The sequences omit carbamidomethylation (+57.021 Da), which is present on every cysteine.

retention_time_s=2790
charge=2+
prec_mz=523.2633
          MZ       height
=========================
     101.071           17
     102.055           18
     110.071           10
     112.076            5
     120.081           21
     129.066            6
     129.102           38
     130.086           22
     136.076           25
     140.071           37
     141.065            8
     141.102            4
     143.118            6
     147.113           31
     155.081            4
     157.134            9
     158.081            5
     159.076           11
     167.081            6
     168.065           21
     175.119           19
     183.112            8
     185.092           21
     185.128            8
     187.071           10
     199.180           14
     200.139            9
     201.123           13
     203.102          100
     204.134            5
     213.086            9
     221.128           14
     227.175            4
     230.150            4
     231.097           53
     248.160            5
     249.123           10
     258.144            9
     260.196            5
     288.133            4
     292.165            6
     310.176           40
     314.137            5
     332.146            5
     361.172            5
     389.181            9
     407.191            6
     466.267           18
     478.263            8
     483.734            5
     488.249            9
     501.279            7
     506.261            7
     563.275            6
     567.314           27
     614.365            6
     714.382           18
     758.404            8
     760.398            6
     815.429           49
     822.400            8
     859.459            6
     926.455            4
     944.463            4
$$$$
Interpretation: TETFTGVYK
Estimated probability: 99%
Other possibilities: none
Modifications: none | Monoisotopic mass: 1044.5128 Da | Error: -0.7 ppm | Matched intensity: 61% | Cleavages seen: 7 of 8 | Protein: 40S ribosomal protein S7 (D9Q98_009931, A0A9D4TFR3) | Residues: 168-176 | Organism: Chlorella vulgaris | Neutral mass: 1044.512 Da
Peaks accounted for: E immonium (102.055) | F immonium (120.081) | y1-H2O (129.102) | y1-NH3 (130.086) | Y immonium (136.076) | int(TG-H2O) (141.065) | y1 (147.113) | int(TG) (159.076) | a2 (203.102) | b2-H2O (213.086) | int(TF-CO) (221.128) | b2 (231.097) | int(TF) (249.123) | int(TGV) (258.144) | y2-H2O (292.165) | y2 (310.176) | b3-H2O (314.137) | b3 (332.146) | int(TFTG) (407.191) | y4 (466.267) | y5 (567.314) | y6 (714.382) | y7 (815.429) | y8-H2O (926.455) | y8 (944.463)

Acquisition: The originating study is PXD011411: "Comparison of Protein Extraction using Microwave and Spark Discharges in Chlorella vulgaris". Organism of origin: Chlorella vulgaris. Recorded for this sample: material: whole cells; treatment: spark discharge; extract: pellet; time: directly processed. For digestion, trypsin was used. MS instrument: Q Exactive | fragmentation: HCD.